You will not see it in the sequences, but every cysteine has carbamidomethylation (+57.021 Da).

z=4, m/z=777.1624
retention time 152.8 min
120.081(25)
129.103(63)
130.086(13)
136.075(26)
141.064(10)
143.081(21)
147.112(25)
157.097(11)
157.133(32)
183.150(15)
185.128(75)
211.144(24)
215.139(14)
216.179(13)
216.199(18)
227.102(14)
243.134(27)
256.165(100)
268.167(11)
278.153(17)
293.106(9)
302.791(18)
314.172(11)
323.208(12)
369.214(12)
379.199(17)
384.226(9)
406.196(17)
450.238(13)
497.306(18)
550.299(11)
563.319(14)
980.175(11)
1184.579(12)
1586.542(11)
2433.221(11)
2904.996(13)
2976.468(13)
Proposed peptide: AALEYVKPGTIVGVGTGSTASHFIDALATMK (0.60)
Fragment matches:
y1 +K: 147.112
y2 +M: 278.153
y3 +T: 379.199
y4 +A: 450.238
y5 +L: 563.319
b2 +AA: 143.081
b3 +L: 256.165
y1-H2O: 129.103
y1-NH3: 130.086
int(ALE): 314.172
int(PGTI): 369.214
int(KPGT): 384.226
int(LEY): 406.196
immonium F: 120.081
immonium Y: 136.075

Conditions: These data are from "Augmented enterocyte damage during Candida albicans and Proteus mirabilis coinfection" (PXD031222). Species listed for the study: Candida albicans and Proteus mirabilis HI4320. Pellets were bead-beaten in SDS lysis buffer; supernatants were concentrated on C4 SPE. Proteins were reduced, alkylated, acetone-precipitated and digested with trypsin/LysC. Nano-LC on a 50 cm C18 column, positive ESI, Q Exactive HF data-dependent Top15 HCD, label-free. Recorded for this sample: strain: HI4320; medium: KBM cell culture medium; treatment: none (unconditioned medium); time: 5 h. Proteins were cut into peptides with trypsin. Recorded on Q Exactive HF.